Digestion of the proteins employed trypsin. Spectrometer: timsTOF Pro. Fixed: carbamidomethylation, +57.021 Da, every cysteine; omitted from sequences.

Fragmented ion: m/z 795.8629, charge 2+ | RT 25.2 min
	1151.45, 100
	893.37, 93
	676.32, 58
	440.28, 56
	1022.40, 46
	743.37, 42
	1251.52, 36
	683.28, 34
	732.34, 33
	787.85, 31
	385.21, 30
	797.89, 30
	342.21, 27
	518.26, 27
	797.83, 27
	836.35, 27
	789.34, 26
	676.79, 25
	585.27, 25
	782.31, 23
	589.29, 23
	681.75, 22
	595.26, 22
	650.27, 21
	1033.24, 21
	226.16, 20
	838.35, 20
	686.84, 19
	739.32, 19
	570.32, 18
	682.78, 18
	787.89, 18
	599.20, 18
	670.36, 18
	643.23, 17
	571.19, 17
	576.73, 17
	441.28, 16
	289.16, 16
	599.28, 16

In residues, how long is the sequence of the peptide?
The peptide has 14 residues.

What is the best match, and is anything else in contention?
#1 LLNVEEGCSADEVR | confident

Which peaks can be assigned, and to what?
[(385.21, "y3-H2O"), (440.28, "b4"), (518.26, "y4"), (589.29, "y5"), (676.32, "y6"), (682.78, "y12++"), (739.32, "y13++"), (836.35, "y7"), (893.37, "y8"), (1022.40, "y9"), (1151.45, "y10")]

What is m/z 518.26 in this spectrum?
That peak, m/z 518.26, is y4: the last 4 residues (DEVR), charge 1+.

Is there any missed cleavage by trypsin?
No, none.